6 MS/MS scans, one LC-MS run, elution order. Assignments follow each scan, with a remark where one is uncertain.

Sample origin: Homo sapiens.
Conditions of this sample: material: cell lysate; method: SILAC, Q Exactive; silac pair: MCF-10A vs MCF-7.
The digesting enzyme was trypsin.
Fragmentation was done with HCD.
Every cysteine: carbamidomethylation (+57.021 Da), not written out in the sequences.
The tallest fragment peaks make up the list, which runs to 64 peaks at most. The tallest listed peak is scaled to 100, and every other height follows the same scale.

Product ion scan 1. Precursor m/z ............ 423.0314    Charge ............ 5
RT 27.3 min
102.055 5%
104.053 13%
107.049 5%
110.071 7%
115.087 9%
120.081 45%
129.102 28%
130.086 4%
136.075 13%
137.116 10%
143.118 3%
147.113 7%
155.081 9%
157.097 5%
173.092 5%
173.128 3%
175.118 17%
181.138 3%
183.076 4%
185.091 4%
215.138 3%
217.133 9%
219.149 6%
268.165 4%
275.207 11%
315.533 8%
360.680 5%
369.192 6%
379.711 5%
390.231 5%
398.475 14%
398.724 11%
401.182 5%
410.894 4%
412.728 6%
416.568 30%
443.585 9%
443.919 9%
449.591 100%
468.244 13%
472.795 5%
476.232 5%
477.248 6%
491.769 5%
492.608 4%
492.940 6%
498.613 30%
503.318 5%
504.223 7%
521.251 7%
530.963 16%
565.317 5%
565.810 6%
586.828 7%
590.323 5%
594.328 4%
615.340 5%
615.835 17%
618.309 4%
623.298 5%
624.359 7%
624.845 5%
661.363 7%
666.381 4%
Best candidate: MKFNPFVTSDRSKNRKR
Match confidence: very likely, 90%
Also possible: n/a
Cleavages seen: 6 of 16
Fragment ions:
102.055 5% none
104.053 13% immonium M
107.049 5% none
110.071 7% none
115.087 9% none
120.081 45% immonium F
129.102 28% none
130.086 4% none
136.075 13% none
137.116 10% none
143.118 3% none
147.113 7% none
155.081 9% none
157.097 5% none
173.092 5% none
173.128 3% none
175.118 17% y1
181.138 3% none
183.076 4% none
185.091 4% none
215.138 3% none
217.133 9% none
219.149 6% none
268.165 4% none
275.207 11% none
315.533 8% y7^3
360.680 5% none
369.192 6% none
379.711 5% none
390.231 5% none
398.475 14% none
398.724 11% none
401.182 5% none
410.894 4% none
412.728 6% none
416.568 30% y10^3
443.585 9% none
443.919 9% none
449.591 100% y11^3
468.244 13% none
472.795 5% y7^2
476.232 5% none
477.248 6% none
491.769 5% none
492.608 4% none
492.940 6% none
498.613 30% y12^3
503.318 5% none
504.223 7% b4-NH3
521.251 7% b4
530.963 16% y13^3
565.317 5% y9-NH3^2
565.810 6% none
586.828 7% none
590.323 5% none
594.328 4% none
615.340 5% y10-H2O^2
615.835 17% y10-NH3^2
618.309 4% b5
623.298 5% none
624.359 7% none
624.845 5% none
661.363 7% none
666.381 4% none

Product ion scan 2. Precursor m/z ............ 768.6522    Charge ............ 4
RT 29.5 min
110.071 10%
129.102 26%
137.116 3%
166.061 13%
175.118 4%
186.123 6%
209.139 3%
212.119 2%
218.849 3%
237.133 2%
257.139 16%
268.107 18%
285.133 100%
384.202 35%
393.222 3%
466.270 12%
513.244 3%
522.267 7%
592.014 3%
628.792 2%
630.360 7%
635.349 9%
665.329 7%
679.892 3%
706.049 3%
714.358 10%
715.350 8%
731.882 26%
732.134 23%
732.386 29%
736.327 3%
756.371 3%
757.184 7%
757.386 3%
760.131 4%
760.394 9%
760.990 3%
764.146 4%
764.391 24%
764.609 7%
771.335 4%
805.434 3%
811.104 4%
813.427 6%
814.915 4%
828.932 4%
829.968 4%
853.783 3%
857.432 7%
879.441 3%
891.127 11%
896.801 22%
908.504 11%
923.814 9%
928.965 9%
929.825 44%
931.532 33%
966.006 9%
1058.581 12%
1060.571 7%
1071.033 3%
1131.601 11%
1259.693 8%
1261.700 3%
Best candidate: FHVEEEGKGKDASGNKVKAEPAKIEAFR
Match confidence: near certain, 99%
Also possible: n/a
Cleavages seen: 17 of 27
Fragment ions:
110.071 10% immonium H
129.102 26% none
137.116 3% none
166.061 13% none
175.118 4% y1
186.123 6% int. GK
209.139 3% int. HV-CO
212.119 2% none
218.849 3% none
237.133 2% int. HV
257.139 16% a2
268.107 18% none
285.133 100% b2
384.202 35% b3
393.222 3% y3
466.270 12% y8^2
513.244 3% b4
522.267 7% y4
592.014 3% none
628.792 2% b11^2
630.360 7% y11^2
635.349 9% y5
665.329 7% none
679.892 3% y12^2
706.049 3% y20^3
714.358 10% b20^3
715.350 8% none
731.882 26% y27^4
732.134 23% y27^4 isotope
732.386 29% y27^4 2nd isotope
736.327 3% none
756.371 3% none
757.184 7% none
757.386 3% none
760.131 4% none
760.394 9% none
760.990 3% none
764.146 4% precursor-H2O^4
764.391 24% precursor-NH3^4
764.609 7% none
771.335 4% b6
805.434 3% none
811.104 4% none
813.427 6% none
814.915 4% none
828.932 4% none
829.968 4% none
853.783 3% y24^3
857.432 7% none
879.441 3% none
891.127 11% none
896.801 22% y25^3
908.504 11% y17^2
923.814 9% none
928.965 9% none
929.825 44% y26^3
931.532 33% y8
966.006 9% y18^2
1058.581 12% y20^2
1060.571 7% y9
1071.033 3% b20^2
1131.601 11% y10
1259.693 8% y11
1261.700 3% none

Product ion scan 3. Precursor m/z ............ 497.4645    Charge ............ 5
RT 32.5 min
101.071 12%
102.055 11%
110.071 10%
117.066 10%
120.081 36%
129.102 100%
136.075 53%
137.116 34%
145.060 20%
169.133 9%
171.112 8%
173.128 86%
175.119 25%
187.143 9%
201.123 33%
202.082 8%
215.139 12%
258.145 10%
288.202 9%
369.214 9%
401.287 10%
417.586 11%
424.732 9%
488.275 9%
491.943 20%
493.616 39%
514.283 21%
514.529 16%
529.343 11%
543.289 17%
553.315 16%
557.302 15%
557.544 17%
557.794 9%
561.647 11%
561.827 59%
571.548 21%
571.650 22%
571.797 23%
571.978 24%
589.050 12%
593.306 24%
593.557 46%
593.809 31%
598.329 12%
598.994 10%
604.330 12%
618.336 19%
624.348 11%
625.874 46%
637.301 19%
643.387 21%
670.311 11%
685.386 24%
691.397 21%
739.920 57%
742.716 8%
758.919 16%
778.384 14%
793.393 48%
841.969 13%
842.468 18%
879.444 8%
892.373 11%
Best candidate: ISGGN[Deamidated]DKQGFPMKQGVLTHGRVR
Match confidence: toss-up, 45%
Also possible: ISGGNDKQ[Deamidated]GFPMKQGVLTHGRVR - toss-up, 40%
The peaks do not settle the modification site.
Fragment ions under the best match:
101.071 12% immonium Q
102.055 11% none
110.071 10% immonium H
117.066 10% none
120.081 36% immonium F
129.102 100% none
136.075 53% none
137.116 34% none
145.060 20% none
169.133 9% none
171.112 8% none
173.128 86% a2
175.119 25% y1
187.143 9% none
201.123 33% b2
202.082 8% int. SGG
215.139 12% none
258.145 10% b3
288.202 9% none
369.214 9% none
401.287 10% none
417.586 11% y11^3
424.732 9% none
488.275 9% none
491.943 20% none
493.616 39% y13^3
514.283 21% none
514.529 16% none
529.343 11% none
543.289 17% none
553.315 16% y10-NH3^2
557.302 15% none
557.544 17% none
557.794 9% none
561.647 11% y15^3
561.827 59% y10^2
571.548 21% none
571.650 22% none
571.797 23% none
571.978 24% none
589.050 12% none
593.306 24% none
593.557 46% none
593.809 31% none
598.329 12% none
598.994 10% none
604.330 12% y16^3
618.336 19% none
624.348 11% none
625.874 46% y11^2
637.301 19% none
643.387 21% none
670.311 11% none
685.386 24% none
691.397 21% y12^2
739.920 57% y13^2
742.716 8% y20^3
758.919 16% none
778.384 14% none
793.393 48% none
841.969 13% y15^2
842.468 18% y15^2 isotope
879.444 8% none
892.373 11% none

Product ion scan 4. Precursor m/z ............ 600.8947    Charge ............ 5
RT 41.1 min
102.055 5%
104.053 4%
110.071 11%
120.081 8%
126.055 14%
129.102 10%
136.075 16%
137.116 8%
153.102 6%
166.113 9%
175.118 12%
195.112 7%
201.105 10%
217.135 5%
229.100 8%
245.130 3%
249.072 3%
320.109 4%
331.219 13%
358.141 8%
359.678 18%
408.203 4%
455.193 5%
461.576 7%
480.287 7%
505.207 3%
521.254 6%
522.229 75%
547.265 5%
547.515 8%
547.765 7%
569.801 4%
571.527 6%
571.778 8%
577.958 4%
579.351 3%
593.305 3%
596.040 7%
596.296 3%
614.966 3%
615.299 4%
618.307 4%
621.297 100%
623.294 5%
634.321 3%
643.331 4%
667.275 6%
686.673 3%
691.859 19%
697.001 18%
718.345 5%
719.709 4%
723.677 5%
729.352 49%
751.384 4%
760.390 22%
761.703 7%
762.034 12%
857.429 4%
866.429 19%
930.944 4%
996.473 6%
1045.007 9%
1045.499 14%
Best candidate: RSYDVPPPPMEPDHPFYSNISKDRR
Match confidence: near certain, 99%
Also possible: n/a
Cleavages seen: 14 of 24
Fragment ions:
102.055 5% immonium E
104.053 4% immonium M
110.071 11% immonium H
120.081 8% immonium F
126.055 14% none
129.102 10% none
136.075 16% immonium Y
137.116 8% none
153.102 6% none
166.113 9% y2^2
175.118 12% y1
195.112 7% int. PP
201.105 10% int. PM-CO
217.135 5% int. PF-CO
229.100 8% int. PM
245.130 3% int. PF
249.072 3% none
320.109 4% none
331.219 13% y2
358.141 8% int. PME
359.678 18% b6^2
408.203 4% b7^2
455.193 5% int. PPME
461.576 7% y11^3
480.287 7% none
505.207 3% b4-NH3
521.254 6% none
522.229 75% b4
547.265 5% none
547.515 8% none
547.765 7% none
569.801 4% y9^2
571.527 6% none
571.778 8% none
577.958 4% y14^3
579.351 3% none
593.305 3% a5
596.040 7% none
596.296 3% none
614.966 3% none
615.299 4% none
618.307 4% none
621.297 100% b5
623.294 5% none
634.321 3% none
643.331 4% y10^2
667.275 6% int. PPMEPD
686.673 3% none
691.859 19% y11^2
697.001 18% y17^3
718.345 5% b6
719.709 4% none
723.677 5% none
729.352 49% y18^3
751.384 4% y12-H2O^2
760.390 22% y12^2
761.703 7% y19^3
762.034 12% y19^3 isotope
857.429 4% y14-H2O^2
866.429 19% y14^2
930.944 4% y15^2
996.473 6% y16^2
1045.007 9% y17^2
1045.499 14% none

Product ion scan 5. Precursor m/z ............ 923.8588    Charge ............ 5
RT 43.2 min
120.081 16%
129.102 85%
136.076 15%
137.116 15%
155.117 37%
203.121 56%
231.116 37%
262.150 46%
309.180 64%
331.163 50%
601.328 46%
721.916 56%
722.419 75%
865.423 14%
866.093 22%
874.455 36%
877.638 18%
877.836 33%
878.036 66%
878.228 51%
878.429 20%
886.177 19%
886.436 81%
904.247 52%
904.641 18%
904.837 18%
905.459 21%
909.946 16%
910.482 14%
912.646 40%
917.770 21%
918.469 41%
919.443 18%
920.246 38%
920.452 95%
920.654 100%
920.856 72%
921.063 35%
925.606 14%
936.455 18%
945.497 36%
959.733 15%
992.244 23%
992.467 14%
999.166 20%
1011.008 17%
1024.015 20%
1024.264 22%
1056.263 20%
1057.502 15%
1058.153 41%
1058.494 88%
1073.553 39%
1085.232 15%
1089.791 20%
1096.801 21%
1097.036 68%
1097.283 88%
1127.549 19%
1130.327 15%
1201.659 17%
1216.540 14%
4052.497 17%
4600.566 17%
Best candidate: VMYEKEAKQ[Deamidated]QEEKIEKMRAEDGENYDIKKQAEILQESR
Match confidence: long shot, 20%
Also possible: VMYEKEAKQQEEKIEKMRAEDGENYDIKKQAEILQESR at M+1 - long shot, 15%; VMYEKEAKQQ[Deamidated]EEKIEKMRAEDGENYDIKKQAEILQESR - long shot, 15%; VMYEKEAKQQEEKIEKMRAEDGEN[Deamidated]YDIKKQAEILQESR - long shot, 5%
Fragment ions under the best match:
120.081 16% none
129.102 85% none
136.076 15% immonium Y
137.116 15% none
155.117 37% none
203.121 56% a2
231.116 37% b2
262.150 46% y2
309.180 64% none
331.163 50% none
601.328 46% y10^2
721.916 56% y12^2
722.419 75% y12^2 isotope
865.423 14% none
866.093 22% none
874.455 36% y7
877.638 18% none
877.836 33% y36^5
878.036 66% y36^5 isotope
878.228 51% none
878.429 20% none
886.177 19% none
886.436 81% none
904.247 52% none
904.641 18% none
904.837 18% none
905.459 21% none
909.946 16% none
910.482 14% none
912.646 40% none
917.770 21% none
918.469 41% none
919.443 18% none
920.246 38% precursor-H2O^5
920.452 95% precursor-NH3^5
920.654 100% precursor-NH3^5 isotope
920.856 72% precursor-NH3^5 2nd isotope
921.063 35% precursor-NH3^5 3rd isotope
925.606 14% none
936.455 18% none
945.497 36% y8
959.733 15% none
992.244 23% none
992.467 14% none
999.166 20% none
1011.008 17% y17^2
1024.015 20% none
1024.264 22% none
1056.263 20% none
1057.502 15% none
1058.153 41% none
1058.494 88% b26^3
1073.553 39% y9
1085.232 15% none
1089.791 20% none
1096.801 21% none
1097.036 68% none
1097.283 88% none
1127.549 19% none
1130.327 15% none
1201.659 17% y10
1216.540 14% none
4052.497 17% none
4600.566 17% none

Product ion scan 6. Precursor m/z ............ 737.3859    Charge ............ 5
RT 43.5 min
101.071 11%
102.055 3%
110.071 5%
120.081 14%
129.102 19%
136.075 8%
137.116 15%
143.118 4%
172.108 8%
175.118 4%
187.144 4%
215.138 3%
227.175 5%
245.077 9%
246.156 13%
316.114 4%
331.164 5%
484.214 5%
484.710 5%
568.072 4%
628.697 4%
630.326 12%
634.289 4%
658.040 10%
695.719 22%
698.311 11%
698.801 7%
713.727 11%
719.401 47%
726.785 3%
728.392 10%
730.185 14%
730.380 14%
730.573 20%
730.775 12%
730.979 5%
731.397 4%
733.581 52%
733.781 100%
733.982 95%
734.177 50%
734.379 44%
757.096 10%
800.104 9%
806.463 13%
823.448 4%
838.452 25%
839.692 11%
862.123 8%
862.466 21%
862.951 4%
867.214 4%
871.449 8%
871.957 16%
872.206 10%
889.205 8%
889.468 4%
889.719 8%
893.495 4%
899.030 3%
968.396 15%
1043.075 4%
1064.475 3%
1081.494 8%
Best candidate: QAQQERDELADEIANSSGKGALALEEKRRLEAR at M+1
Match confidence: very likely, 90%
Also possible: n/a
Cleavages seen: 11 of 32
Fragment ions:
101.071 11% a1
102.055 3% immonium E
110.071 5% none
120.081 14% none
129.102 19% none
136.075 8% none
137.116 15% none
143.118 4% none
172.108 8% a2
175.118 4% y1
187.144 4% none
215.138 3% none
227.175 5% none
245.077 9% int. DE
246.156 13% y2
316.114 4% int. ADE
331.164 5% none
484.214 5% b8-H2O^2
484.710 5% b8-NH3^2
568.072 4% none
628.697 4% y17^3
630.326 12% none
634.289 4% b11-NH3^2
658.040 10% none
695.719 22% y19^3
698.311 11% b12-H2O^2
698.801 7% b12-NH3^2
713.727 11% none
719.401 47% y20^3
726.785 3% none
728.392 10% none
730.185 14% none
730.380 14% none
730.573 20% none
730.775 12% none
730.979 5% none
731.397 4% none
733.581 52% precursor-H2O^5
733.781 100% precursor-NH3^5
733.982 95% precursor-NH3^5 isotope
734.177 50% precursor-NH3^5 2nd isotope
734.379 44% precursor-NH3^5 3rd isotope
757.096 10% y21^3
800.104 9% y22^3
806.463 13% y14^2
823.448 4% none
838.452 25% y23^3
839.692 11% none
862.123 8% y24^3
862.466 21% none
862.951 4% none
867.214 4% none
871.449 8% none
871.957 16% none
872.206 10% none
889.205 8% none
889.468 4% none
889.719 8% none
893.495 4% none
899.030 3% y16^2
968.396 15% b8-NH3
1043.075 4% y19^2
1064.475 3% none
1081.494 8% b9-NH3